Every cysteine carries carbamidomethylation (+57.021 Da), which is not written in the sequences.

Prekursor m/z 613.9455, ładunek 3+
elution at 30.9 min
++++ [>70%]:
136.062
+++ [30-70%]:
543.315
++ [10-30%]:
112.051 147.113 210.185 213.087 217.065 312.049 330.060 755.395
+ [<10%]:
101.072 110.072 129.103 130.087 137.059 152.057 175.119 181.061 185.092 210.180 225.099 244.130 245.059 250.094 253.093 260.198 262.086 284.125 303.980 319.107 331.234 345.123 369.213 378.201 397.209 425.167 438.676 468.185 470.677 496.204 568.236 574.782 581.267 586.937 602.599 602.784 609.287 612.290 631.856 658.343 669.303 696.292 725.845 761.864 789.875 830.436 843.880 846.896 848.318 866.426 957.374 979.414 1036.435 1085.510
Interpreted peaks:
y(1) +K: 147.113
y(2) +I: 260.198
y(3) +A: 331.234
y(5) +PD: 543.315
y(6) +D: 658.343
y(7) +P: 755.395
y(7)^2: 378.201
y(10) +SDQ: 1085.510
y(12)^2 +DH: 669.303
y(13)^2 +L: 725.845
y(15)^2 +GA: 789.875
y(16)^2 +N: 846.896
b(2) +M(+15.99)N: 262.086
b(3) +G: 319.107
b(9): 957.374
y(1)-H2O: 129.103
y(1)-NH3: 130.087
y(8)-NH3: 866.426
y(11)-H2O^2: 602.784
b(2)-NH3: 245.059
b(9)-NH3^2: 470.677
int. PDA: 284.125
int. PDAI: 397.209
int. PDPD: 425.167
int. HSDQ: 468.185
int. PDPDA: 496.204
int. PDPDAI: 609.287
Imm-Q: 101.072
Imm-H: 110.072
Peptide call: M(+15.99)NGALDHSDQPDPDAIK
Confidence: secure
Formula: C75H118N22O30S
Calculated mass: 1838.8105 Da
Precursor error: +2.3 ppm
Intensity explained: 39%
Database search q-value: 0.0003
Order taken from the database: D6-H7, S8-D9, P13-D14

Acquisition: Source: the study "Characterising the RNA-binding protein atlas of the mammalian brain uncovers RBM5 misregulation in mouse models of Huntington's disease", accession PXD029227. The specimen is from Mus musculus. Recorded for this sample: material: brain hemisphere dissociated cells; genotype: wild type (R6/2 littermate); treatment: UV cross-linked (254 nm); extract: oligo(dT) pull-down of RNA-bound peptides; method: Q Exactive HF, C18 nanoLC, DDA. Enzymatic digestion was performed using trypsin. Fragmentation mode: HCD.